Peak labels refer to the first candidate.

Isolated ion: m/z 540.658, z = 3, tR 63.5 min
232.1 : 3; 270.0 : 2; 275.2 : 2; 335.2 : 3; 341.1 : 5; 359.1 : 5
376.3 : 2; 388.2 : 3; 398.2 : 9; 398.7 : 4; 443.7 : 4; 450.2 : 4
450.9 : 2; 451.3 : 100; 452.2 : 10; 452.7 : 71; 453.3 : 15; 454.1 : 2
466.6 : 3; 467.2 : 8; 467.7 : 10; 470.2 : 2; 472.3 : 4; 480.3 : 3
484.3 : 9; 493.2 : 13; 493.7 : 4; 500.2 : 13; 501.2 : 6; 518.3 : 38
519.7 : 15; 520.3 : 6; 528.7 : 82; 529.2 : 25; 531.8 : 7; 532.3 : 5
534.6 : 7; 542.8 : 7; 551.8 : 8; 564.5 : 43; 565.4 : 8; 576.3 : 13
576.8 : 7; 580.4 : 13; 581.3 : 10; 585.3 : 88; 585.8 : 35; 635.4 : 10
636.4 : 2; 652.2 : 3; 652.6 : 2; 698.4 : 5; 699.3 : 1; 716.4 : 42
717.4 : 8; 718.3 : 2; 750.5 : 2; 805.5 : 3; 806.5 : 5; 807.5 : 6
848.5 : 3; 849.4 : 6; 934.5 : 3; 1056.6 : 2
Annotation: {"b6-H2O^2": 398.2, "y1": 451.3, "y1 M+1": 452.2, "y6^2": 452.7, "b8-H2O^2": 484.3, "b8^2": 493.2, "b3-H2O": 500.2, "b3-H2O M+1": 501.2, "b3": 518.3, "b9-H2O^2": 519.7, "b9^2": 528.7, "y8^2": 551.8, "y2": 564.5, "y2 M+1": 565.4, "b10-H2O^2": 576.3, "b10^2": 585.3, "y3": 635.4, "y3 M+1": 636.4, "b5-H2O": 698.4, "b5-H2O M+1": 699.3, "b5": 716.4, "b5 M+1": 717.4, "y4": 750.5, "y5": 807.5, "b9": 1056.6}
Candidates:
1) [TMTpro]-GGVPTPGDALK[TMTpro] 99%
PTMs: a TMTpro tag on the N-terminus and a TMTpro tag on K11; Monoisotopic mass: 1618.9540 Da; Bond coverage: 7 of 10; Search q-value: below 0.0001; Source protein: Lysine--tRNA ligase (lysS, A0A291QD73); Position in protein: 336-346; Measured neutral mass: 1618.952 Da; Order not fixed by the main ion series: G1-V3, P4-T5

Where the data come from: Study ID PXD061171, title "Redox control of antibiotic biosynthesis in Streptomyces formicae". The sample under study is from Streptomyces formicae. Experimental condition: material: whole-cell biomass; medium: SFM agar; time: 5 days growth. The digestion used trypsin. Tandem mass spectra were obtained on Orbitrap Eclipse by means of CID fragmentation. Low-resolution MS/MS; allow 0.5 m/z on fragment masses.